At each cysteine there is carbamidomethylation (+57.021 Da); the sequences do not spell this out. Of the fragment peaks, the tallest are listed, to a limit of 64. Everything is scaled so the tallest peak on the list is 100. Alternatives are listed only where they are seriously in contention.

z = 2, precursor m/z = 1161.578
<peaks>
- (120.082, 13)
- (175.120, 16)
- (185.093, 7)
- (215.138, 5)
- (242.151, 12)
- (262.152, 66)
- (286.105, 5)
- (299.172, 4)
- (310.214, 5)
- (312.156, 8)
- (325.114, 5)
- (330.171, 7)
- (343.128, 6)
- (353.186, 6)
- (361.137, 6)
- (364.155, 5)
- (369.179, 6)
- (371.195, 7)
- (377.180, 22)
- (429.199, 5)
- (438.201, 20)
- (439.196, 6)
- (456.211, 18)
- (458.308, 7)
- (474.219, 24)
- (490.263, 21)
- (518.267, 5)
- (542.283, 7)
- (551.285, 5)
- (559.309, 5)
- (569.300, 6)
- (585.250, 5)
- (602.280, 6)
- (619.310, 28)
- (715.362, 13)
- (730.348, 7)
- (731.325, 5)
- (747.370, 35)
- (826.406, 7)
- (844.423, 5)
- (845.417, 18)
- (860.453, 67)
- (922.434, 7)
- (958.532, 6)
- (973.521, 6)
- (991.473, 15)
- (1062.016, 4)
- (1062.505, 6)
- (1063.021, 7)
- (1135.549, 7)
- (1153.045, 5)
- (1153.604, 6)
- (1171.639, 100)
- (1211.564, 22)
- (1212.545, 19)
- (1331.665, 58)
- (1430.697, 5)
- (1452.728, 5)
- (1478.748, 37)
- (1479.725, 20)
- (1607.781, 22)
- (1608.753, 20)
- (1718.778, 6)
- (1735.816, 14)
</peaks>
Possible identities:
  IGSSELQEFCPTILQQ[+0.9840]LDSR: 98%
Modifications: deamidation on Q16; Molecular formula: C99H160N26O36S; Explained intensity: 71%; Taxon: Homo sapiens; Order taken from the database: I1-E5, P11-T12
Annotation: 175.120 is y1, 262.152 is y2, 377.180 is y3, 490.263 is y4, 619.310 is y5, 747.370 is y6, 860.453 is y7, 973.521 is y8, 1171.639 is y10, 1331.665 is y11, 1478.748 is y12, 1607.781 is y13, 1735.816 is y14, 474.219 is b5, 715.362 is b7, 991.473 is b9, 602.280 is y5-NH3, 730.348 is y6-NH3, 1153.604 is y10-H2O, 1718.778 is y14-NH3, 456.211 is b5-H2O, 569.300 is b6-H2O, 826.406 is b8-H2O, 1153.045 is prec-NH3(2+), 215.138 is internal TI, 242.151 is internal LQ, 353.186 is internal ELQ-H2O, 361.137 is internal GSSE, 371.195 is internal ELQ, 518.267 is internal LQEF, 120.082 is Imm-F

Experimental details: The sample was taken from Homo sapiens. Sample conditions: method: Q Exactive, LC-MS/MS. The proteins underwent trypsin digestion. Fragmentation | HCD.